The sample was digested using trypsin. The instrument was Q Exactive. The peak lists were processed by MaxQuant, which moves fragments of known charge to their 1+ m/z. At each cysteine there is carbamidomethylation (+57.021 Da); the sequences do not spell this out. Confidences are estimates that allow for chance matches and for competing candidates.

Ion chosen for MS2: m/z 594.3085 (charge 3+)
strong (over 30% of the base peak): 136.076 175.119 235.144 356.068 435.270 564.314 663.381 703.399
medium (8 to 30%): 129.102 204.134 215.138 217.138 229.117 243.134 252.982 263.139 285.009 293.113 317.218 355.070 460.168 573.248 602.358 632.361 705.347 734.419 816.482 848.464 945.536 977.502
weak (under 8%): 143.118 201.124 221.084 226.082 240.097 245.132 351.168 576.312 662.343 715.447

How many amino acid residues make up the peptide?
It contains 15 residues.

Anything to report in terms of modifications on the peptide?
None.

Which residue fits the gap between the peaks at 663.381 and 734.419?
The interval measures 71.038 and matches alanine (A), residue mass 71.037.

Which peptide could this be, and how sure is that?
1) YVIEEAVENAVEFLR, almost certain

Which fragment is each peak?
175.12 (y1); 435.27 (y3); 564.31 (y4); 663.38 (y5); 734.42 (y6); 848.46 (y7); 977.50 (y8); 263.14 (b2); 705.35 (b6); 245.13 (b2-H2O); 235.14 (a2); 201.12 (internal-VE-CO); 215.14 (internal-IE-CO); 229.12 (internal-VE); 243.13 (internal-IE); 136.08 (Imm-Y)